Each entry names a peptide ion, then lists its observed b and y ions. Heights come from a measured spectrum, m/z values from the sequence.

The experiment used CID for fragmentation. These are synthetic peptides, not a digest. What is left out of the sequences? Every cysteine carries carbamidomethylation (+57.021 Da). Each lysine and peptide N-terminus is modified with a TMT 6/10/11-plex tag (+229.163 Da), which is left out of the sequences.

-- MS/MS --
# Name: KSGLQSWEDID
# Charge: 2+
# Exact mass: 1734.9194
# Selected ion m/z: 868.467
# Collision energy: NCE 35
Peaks
486.816: 0.05 [b5 2+] | 530.332: 0.06 [b6 2+] | 587.428: 0.03 [b1] | 623.371: 0.06 [b7 2+] | 674.460: 0.03 [b2] |
687.893: 0.14 [b8 2+] | 731.482: 0.01 [b3] | 745.406: 1.00 [b9 2+] | 801.948: 0.21 [b10 2+] | 844.566: 0.03 [b4] |
972.624: 0.05 [b5] | 1059.656: 0.02 [b6]

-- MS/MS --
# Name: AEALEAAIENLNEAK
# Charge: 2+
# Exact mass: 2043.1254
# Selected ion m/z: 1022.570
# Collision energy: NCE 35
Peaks
301.207: 0.04 [b1] | 376.276: 0.19 [y1] | 430.250: 0.31 [b2] | 447.313: 0.24 [y2] | 501.287: 0.35 [b3] |
576.355: 0.11 [y3] | 614.371: 0.39 [b4] | 690.398: 0.29 [y4] | 715.888: 0.09 [y11 2+] | 743.414: 0.84 [b5] |
803.482: 0.19 [y5] | 814.451: 0.80 [b6] | 885.488: 1.00 [b7] | 917.525: 0.53 [y6] | 998.572: 0.57 [b8] |
1046.568: 0.65 [y7] | 1127.615: 0.40 [b9] | 1159.652: 0.58 [y8] | 1230.689: 0.61 [y9] | 1241.657: 0.20 [b10] |
1301.726: 0.64 [y10] | 1354.742: 0.22 [b11] | 1430.769: 0.34 [y11] | 1468.785: 0.07 [b12] | 1543.853: 0.18 [y12] |
1597.827: 0.19 [b13] | 1614.890: 0.14 [y13] | 1668.864: 0.15 [b14] | 1743.933: 0.08 [y14]

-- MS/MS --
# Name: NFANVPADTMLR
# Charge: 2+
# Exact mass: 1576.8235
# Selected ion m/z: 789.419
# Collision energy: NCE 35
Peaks
344.213: 0.17 [b1] | 402.208: 0.05 [y7 2+] | 419.243: 0.03 [y3] | 491.282: 0.26 [b2] | 520.291: 1.00 [y4] |
544.282: 0.07 [y10 2+] | 562.319: 0.16 [b3] | 617.816: 0.10 [y11 2+] | 635.318: 0.05 [y5] | 676.362: 0.71 [b4] |
706.355: 0.10 [y6] | 803.408: 0.45 [y7] | 872.483: 0.05 [b6] | 902.476: 0.14 [y8] | 943.520: 0.07 [b7] |
1016.519: 0.17 [y9] | 1058.547: 0.60 [b8] | 1087.556: 0.33 [y10] | 1159.594: 0.03 [b9] | 1234.625: 0.17 [y11] |
1290.635: 0.07 [b10] | 1403.719: 0.17 [b11]